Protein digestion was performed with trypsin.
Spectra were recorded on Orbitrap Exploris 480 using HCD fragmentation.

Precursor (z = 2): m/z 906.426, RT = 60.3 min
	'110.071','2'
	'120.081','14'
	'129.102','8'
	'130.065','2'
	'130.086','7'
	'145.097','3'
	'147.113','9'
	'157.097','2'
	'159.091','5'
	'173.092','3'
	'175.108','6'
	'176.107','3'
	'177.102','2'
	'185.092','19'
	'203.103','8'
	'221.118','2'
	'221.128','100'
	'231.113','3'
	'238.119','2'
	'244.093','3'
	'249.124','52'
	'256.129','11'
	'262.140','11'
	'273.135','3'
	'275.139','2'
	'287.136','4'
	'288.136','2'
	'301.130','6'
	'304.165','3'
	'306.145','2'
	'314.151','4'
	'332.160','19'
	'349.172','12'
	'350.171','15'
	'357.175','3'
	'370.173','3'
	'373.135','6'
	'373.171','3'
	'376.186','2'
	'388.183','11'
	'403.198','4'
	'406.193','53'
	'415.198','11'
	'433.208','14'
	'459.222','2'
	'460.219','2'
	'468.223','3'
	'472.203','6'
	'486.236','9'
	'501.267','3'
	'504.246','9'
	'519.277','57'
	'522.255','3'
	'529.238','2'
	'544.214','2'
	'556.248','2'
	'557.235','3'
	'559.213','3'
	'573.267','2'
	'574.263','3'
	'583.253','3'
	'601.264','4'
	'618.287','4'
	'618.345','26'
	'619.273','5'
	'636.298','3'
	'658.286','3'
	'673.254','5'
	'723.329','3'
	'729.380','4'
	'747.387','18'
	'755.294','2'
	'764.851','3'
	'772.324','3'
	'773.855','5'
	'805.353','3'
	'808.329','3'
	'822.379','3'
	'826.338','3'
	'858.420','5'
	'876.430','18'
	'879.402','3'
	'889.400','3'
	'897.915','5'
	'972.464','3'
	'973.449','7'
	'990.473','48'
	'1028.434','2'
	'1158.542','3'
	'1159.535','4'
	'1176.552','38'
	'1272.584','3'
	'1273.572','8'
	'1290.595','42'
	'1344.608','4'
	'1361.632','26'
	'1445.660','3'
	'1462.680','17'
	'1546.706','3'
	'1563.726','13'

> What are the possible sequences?
TFTTANWNEEVLGSDK
Reliability: 99%

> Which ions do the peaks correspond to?
147.113 y1 | 262.140 y2 | 349.172 y3 | 406.193 y4 | 519.277 y5 | 618.345 y6 | 747.387 y7 | 876.430 y8 | 990.473 y9 | 1176.552 y10 | 1290.595 y11 | 1361.632 y12 | 1462.680 y13 | 1563.726 y14 | 249.124 b2 | 350.171 b3 | 522.255 b5 | 636.298 b6 | 822.379 b7 | 129.102 y1-H2O | 130.086 y1-NH3 | 388.183 y4-H2O | 501.267 y5-H2O | 729.380 y7-H2O | 858.420 y8-H2O | 972.464 y9-H2O | 973.449 y9-NH3 | 1158.542 y10-H2O | 1159.535 y10-NH3 | 1272.584 y11-H2O | 1273.572 y11-NH3 | 1344.608 y12-NH3 | 723.329 y13-NH3 2+ | 1546.706 y14-NH3 | 773.855 y14-NH3 2+ | 231.113 b2-H2O | 332.160 b3-H2O | 433.208 b4-H2O | 504.246 b5-H2O | 618.287 b6-H2O | 619.273 b6-NH3 | 805.353 b7-NH3 | 1445.660 b13-H2O | 221.128 a2 | 897.915 parent-NH3 2+ | 145.097 int(TA-CO) | 173.092 int(TA) | 175.108 int(TT-CO) | 185.092 int(TT-H2O) | 203.103 int(TT) | 244.093 int(NE) | 273.135 int(NW-CO) | 287.136 int(TAN) | 301.130 int(NW) | 373.135 int(NEE) | 373.171 int(LGSD) | 472.203 int(NEEV) | 544.214 int(NWNE) | 559.213 int(WNEE) | 120.081 immonium F | 159.091 immonium W

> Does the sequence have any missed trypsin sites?
No site was missed.